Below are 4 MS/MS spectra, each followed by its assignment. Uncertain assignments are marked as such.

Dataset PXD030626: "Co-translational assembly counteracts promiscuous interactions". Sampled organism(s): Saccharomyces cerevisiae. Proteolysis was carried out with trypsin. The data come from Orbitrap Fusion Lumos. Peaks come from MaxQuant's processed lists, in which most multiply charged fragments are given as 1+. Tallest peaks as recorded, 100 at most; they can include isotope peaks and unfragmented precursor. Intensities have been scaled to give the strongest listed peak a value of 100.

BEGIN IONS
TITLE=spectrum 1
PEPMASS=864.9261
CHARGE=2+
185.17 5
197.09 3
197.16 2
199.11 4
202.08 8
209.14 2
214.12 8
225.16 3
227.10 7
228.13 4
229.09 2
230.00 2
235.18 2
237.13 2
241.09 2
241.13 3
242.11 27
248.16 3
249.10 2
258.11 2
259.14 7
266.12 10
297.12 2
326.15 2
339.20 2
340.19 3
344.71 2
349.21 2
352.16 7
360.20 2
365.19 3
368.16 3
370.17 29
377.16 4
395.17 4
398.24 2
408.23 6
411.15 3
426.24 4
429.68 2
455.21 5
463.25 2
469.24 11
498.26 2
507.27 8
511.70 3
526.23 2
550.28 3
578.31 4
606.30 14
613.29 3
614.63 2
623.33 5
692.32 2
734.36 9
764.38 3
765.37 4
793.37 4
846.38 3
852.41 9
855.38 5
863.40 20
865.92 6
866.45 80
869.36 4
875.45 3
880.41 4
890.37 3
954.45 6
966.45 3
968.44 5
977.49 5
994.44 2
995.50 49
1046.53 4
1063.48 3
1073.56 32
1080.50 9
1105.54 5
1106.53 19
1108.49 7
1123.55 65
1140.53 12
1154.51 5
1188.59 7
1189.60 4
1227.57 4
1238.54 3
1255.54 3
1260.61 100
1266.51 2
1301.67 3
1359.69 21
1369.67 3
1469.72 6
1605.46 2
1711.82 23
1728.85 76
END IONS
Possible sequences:
* SNPELDPTNSVVDVSR [45%]
Fragment assignments: 202.08 is b_2, 411.15 is b_4-NH3, 764.38 is y_14++, 875.45 is y_8, 968.44 is b_9, 1073.56 is y_10, 1188.59 is y_11, 1301.67 is y_12, 1728.85 is precursor

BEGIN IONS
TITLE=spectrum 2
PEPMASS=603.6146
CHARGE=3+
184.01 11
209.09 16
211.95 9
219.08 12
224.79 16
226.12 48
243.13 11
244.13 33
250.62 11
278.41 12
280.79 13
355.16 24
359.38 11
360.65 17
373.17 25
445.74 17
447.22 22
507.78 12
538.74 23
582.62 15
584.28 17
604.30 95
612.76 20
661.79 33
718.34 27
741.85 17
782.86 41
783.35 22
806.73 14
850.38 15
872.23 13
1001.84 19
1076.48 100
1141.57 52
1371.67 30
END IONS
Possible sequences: unassigned

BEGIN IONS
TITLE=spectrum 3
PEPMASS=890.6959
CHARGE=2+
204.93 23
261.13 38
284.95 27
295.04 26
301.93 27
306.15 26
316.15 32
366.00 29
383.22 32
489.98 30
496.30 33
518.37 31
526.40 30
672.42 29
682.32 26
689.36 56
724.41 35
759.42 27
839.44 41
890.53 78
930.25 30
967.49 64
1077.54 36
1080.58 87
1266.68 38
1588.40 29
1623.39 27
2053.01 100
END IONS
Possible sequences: none found

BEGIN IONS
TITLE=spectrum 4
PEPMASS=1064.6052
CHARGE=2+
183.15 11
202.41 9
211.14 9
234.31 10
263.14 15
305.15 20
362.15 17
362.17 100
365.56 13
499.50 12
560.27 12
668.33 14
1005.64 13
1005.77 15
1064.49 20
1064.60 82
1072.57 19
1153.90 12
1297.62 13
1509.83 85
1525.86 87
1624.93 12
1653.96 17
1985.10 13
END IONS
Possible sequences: none found